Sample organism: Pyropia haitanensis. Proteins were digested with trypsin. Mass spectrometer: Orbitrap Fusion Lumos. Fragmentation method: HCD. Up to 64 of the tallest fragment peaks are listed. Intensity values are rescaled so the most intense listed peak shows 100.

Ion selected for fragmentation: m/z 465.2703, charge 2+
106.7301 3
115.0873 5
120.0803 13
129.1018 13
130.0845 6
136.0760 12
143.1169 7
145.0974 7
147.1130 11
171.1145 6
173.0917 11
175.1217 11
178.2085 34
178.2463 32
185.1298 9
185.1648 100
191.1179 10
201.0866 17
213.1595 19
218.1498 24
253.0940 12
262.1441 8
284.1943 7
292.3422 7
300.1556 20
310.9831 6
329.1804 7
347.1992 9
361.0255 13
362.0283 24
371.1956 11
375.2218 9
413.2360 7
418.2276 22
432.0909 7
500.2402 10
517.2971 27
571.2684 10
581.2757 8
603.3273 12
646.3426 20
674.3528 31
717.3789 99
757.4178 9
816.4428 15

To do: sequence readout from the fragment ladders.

In neutral form, the 2+ precursor at m/z 465.2703 has a mass of 928.526 Da.

The y series goes from the C-terminus, and its starting value is water plus a proton (19.018):
y1 147.1130: +128.0952 = K
y2 218.1498: +71.0368 = A
y3 347.1992: +129.0494 = E
y4 418.2276: +71.0284 = A
y5 517.2971: +99.0695 = V
y6 646.3426: +129.0455 = E
y7 717.3789: +71.0363 = A
y8 816.4428: +99.0639 = V
The last y ion falls 113.09 short of MH+, which corresponds to L/I

b-ion series, N-terminus onward, starting at 1.007 (a proton):
b2 213.1595: +212.1522 = a gap (could be L/I + V, in either order)
b3 284.1943: +71.0348 = A
b4 413.2360: +129.0417 = E

Sequence matched: LVAEVAEAK (theoretical mass 928.523 Da). The steps do not tell L from I, so the letters chosen there are not shown by the ladders.

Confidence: confident
Assignments:
129.1018	y1-H2O
130.0845	y1-NH3
143.1169	int VA-CO
147.1130	y1
171.1145	int VA
173.0917	int AE-CO
185.1648	a2
201.0866	int AE
213.1595	b2
218.1498	y2
284.1943	b3
300.1556	int VAE
329.1804	y3-H2O
347.1992	y3
413.2360	b4
418.2276	y4
517.2971	y5
646.3426	y6
717.3789	y7
816.4428	y8